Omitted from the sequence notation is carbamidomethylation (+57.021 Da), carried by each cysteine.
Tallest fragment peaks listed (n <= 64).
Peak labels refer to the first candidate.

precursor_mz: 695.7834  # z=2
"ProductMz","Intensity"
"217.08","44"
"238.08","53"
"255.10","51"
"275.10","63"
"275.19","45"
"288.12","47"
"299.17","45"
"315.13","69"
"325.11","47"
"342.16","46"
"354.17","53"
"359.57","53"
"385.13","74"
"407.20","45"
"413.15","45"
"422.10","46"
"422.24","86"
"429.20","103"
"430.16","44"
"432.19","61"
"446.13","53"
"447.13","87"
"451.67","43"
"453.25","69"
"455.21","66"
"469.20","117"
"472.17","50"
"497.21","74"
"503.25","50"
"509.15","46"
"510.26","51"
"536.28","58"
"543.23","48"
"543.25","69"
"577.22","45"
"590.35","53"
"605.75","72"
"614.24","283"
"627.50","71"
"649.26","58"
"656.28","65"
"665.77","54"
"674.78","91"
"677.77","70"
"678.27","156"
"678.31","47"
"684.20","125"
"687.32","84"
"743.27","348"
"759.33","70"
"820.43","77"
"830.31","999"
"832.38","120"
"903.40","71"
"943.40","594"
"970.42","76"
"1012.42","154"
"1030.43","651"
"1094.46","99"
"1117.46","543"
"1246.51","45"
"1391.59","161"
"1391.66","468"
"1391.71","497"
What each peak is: y4 (614.24) | y5 (743.27) | y6 (830.31) | y7 (943.40) | y8 (1030.43) | y9 (1117.46) | y10 (1246.51) | y8-18 (1012.42) | b5-18 (430.16)
Peptide call: GSESSLSECCFK, 0.99
Modifications: only the fixed ones; Chemical formula: C55H87N15O23S2; Monoisotopic mass: 1389.5541 Da; Backbone bonds with an ion: 7 of 11; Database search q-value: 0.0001; Residues whose order the peaks leave open: G1-S2, C9-K12

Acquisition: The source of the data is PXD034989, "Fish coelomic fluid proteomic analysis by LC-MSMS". Proteins were subjected to digestion with trypsin. Spectra from timsTOF Pro.